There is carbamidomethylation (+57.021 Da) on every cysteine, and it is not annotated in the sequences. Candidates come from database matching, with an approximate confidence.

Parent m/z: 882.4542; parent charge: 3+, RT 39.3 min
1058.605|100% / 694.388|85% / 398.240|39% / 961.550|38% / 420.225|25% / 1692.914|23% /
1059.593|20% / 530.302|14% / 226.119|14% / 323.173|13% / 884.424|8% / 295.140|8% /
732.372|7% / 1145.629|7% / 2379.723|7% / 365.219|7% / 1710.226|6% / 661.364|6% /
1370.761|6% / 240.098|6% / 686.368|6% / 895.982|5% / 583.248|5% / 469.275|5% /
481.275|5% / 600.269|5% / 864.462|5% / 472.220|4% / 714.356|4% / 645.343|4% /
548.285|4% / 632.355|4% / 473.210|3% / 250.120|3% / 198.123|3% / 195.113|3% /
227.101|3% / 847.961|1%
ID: GGTQQQQQPPPQPGASPPAVPQAPGPK (prob. 90%)
Mods: none; Chemical formula: C115H181N35O37; Calculated monoisotopic mass: 2644.3358 Da; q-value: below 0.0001; Observed mass: 2644.341 Da; Stretches of unproven order: G1-Q5, Q7-P9, P10-Q12, P13-A15, P18-V20, P21-Q22, P24-K27
Peaks accounted for:
1058.605|100% = y11 / 694.388|85% = y7 / 398.240|39% = y4 / 961.550|38% = y10 / 420.225|25% = internal QPPP / 1692.914|23% = y18 /
1059.593|20% = ? / 530.302|14% = ? / 226.119|14% = internal QP / 323.173|13% = internal QPP / 884.424|8% = ? / 295.140|8% = ? /
732.372|7% = ? / 1145.629|7% = y12 / 2379.723|7% = ? / 365.219|7% = internal PPAV / 1710.226|6% = ? / 661.364|6% = ? /
1370.761|6% = y15 / 240.098|6% = ? / 686.368|6% = ? / 895.982|5% = ? / 583.248|5% = b6-17 / 469.275|5% = y5 /
481.275|5% = y10(2+) / 600.269|5% = b6 / 864.462|5% = ? / 472.220|4% = b5 / 714.356|4% = ? / 645.343|4% = ? /
548.285|4% = internal PPQPGA / 632.355|4% = ? / 473.210|3% = ? / 250.120|3% = ? / 198.123|3% = internal QP-28 / 195.113|3% = internal PP /
227.101|3% = ? / 847.961|1% = ?

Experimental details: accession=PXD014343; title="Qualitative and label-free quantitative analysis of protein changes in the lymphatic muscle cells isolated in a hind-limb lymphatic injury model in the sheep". The sample was prepared from Ovis aries. Sample details: material: primary lymphatic muscle cells (cultured); medium: DMEM high glucose with 10% fetal bovine serum; pooling: cells pooled from three sheep by leg of origin. Proteins were subjected to digestion with trypsin. Instrument: Q Exactive.